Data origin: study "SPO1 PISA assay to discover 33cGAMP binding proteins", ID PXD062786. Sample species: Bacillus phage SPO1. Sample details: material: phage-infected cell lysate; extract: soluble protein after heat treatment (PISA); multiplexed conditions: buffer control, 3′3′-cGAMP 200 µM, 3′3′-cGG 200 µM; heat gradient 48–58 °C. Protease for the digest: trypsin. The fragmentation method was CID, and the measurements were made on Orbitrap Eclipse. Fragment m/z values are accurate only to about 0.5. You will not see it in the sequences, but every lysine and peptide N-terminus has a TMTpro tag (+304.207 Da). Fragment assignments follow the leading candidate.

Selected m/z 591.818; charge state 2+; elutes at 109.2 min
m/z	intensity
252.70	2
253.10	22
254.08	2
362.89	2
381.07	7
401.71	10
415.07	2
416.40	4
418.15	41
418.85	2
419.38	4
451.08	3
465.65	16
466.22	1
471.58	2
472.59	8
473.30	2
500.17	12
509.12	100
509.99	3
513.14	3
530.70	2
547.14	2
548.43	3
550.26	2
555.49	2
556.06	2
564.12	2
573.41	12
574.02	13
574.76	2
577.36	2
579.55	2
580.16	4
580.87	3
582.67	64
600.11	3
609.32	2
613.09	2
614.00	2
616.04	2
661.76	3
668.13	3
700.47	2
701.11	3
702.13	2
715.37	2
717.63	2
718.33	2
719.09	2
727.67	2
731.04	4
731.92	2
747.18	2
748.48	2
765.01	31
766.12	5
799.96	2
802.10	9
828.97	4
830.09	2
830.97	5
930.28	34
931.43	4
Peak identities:
253.10 → y2
381.07 → y3
418.15 → b1
582.67 → precursor-18^2
668.13 → y6
747.18 → y7-18
765.01 → y7
766.12 → y7 isotope
802.10 → b5
930.28 → b6
931.43 → b6 isotope
Best match: IPTDAQSF, 0.98
Chemical formula: C47[13C]7H84N10[15N]2O17
Share of listed intensity explained: 44%
Cleavages seen: 4 of 7
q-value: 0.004
Residues whose order the peaks leave open: T3-A5, S7-F8